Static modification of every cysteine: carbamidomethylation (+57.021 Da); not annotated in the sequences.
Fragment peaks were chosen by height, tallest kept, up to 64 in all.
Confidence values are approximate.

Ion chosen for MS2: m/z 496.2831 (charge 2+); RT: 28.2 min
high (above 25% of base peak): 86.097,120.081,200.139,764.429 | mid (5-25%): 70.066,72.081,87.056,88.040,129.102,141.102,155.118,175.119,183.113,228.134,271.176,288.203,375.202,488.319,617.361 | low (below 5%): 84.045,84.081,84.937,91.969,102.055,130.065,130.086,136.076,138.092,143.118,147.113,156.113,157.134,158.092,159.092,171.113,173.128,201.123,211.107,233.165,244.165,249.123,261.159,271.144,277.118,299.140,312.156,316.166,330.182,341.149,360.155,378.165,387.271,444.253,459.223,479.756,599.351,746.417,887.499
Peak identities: 200.14 = a2 | 86.10 = imm. L/I | 120.08 = imm. F | 764.43 = y6 | 183.11 = int(TV-18) | 175.12 = y1 | 617.36 = y5 | 228.13 = b2 | 488.32 = y4 | 72.08 = imm. V | 375.20 = b3 | 271.18 = y2-17 | 288.20 = y2 | 87.06 = a1 | 201.12 = int(TV) | 277.12 = int(FE) | 249.12 = int(FE-28) | 387.27 = y3 | 233.17 = int(LF-28) | 599.35 = y5-18 | 173.13 = int(TV-28) | 158.09 = y1-17 | 84.05 = imm. E-18 | 360.16 = int(FET-18) | 102.06 = imm. E | 261.16 = int(LF) | 211.11 = b2-17 | 378.17 = int(FET) | 746.42 = y6-18
Match: NLFETVIR [high, 99%]
PTMs: none
Elemental formula: C45H74N12O13
Theoretical neutral mass: 990.5498 Da
Precursor mass error: +1.8 ppm
Explained intensity: 78%
Neutral mass: 990.552 Da
Residues the ladder does not order: N1-L2

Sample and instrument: Peptides were produced with trypsin as the protease. Instrument and fragmentation method: Q Exactive, HCD.